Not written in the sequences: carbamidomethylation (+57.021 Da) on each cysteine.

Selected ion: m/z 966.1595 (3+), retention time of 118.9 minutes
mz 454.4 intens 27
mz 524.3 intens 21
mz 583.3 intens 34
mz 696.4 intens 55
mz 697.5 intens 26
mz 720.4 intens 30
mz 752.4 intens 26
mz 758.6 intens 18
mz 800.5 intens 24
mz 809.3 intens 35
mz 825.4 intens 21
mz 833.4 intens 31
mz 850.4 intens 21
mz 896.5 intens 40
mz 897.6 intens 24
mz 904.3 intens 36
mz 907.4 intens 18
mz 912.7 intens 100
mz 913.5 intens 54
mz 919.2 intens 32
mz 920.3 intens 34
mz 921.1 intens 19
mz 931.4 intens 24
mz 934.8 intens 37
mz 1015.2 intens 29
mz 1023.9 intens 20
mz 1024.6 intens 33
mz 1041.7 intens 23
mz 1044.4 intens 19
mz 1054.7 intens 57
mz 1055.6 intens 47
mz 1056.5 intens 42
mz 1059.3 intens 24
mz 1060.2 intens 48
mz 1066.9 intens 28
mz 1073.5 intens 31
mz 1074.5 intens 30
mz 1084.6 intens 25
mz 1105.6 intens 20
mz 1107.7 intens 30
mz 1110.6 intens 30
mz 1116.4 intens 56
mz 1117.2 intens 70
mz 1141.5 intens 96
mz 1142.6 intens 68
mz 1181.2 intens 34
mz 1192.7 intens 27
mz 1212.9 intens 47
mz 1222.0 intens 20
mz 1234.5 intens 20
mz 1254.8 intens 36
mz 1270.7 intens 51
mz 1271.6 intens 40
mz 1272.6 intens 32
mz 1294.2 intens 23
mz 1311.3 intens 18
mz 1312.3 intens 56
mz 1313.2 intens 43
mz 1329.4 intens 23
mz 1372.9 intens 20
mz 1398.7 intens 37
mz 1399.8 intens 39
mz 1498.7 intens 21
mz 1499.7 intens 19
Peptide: ICDFENASK(+8)PQSIQESTGSIIEVLSK(+8)
ID confidence: 99%
Also possible: n/a
Elemental formula: C111[13C]12H202N28[15N]4O45S
Calculated monoisotopic mass: 2895.4507 Da
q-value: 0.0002
Protein match: Peroxisomal multifunctional enzyme type 2 (HSD17B4, P51659)
Taxon: Homo sapiens
Precursor neutral mass: 2895.457 Da
Order not fixed by the main ion series: I1-C2, N6-A7, S8-K9, P10-I13, T17-G18, V23-K26
Ion assignments: 454.4 y4, 583.3 y5 +E, 696.4 y6 +I, 896.5 y8 +SI, 1054.7 y10 +TG, 1141.5 y11 +S, 1270.7 y12 +E, 1398.7 y13 +Q, 912.7 y17++, 1023.9 y19++ +SK(+8), 1116.4 y21++ +NA, 1181.2 y22++ +E, 1254.8 y23++ +F, 1312.3 y24++ +D, 850.4 b7, 1073.5 b9 +SK(+8), 1498.7 b13, 1044.4 b19++, 1222.0 b22++ +IIE, 1015.2 y19-H2O++, 920.3 b8-NH3, 697.5 y6 isotope, 897.6 y8 isotope, 921.1 b8-NH3 isotope, 1055.6 y10 isotope, 1142.6 y11 isotope, 1399.8 y13 isotope, 1499.7 b13 isotope

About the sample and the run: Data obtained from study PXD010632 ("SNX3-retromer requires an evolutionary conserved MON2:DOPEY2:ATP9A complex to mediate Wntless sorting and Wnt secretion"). Source organism: Homo sapiens. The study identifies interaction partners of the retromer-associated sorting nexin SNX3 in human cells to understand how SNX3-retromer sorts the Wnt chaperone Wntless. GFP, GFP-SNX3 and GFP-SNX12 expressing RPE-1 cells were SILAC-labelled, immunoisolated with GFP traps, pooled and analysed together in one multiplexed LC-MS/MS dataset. SILAC-labelled (light/medium/heavy) RPE-1 cells lysed in NP40 buffer; GFP nanotrap immunoisolation; pooled beads eluted in LDS buffer; SDS-PAGE separation; LC-MS/MS on LTQ Orbitrap Velos. The sample: strain: RPE-1; material: cell lysate; extract: GFP nanotrap immunoprecipitation; silac channels: GFP (light), GFP-SNX3 (medium), GFP-SNX12 (heavy). Cleavage enzyme: trypsin. Fragmentation: CID; instrument: LTQ Orbitrap Velos. Fragment tolerance: 0.5 m/z.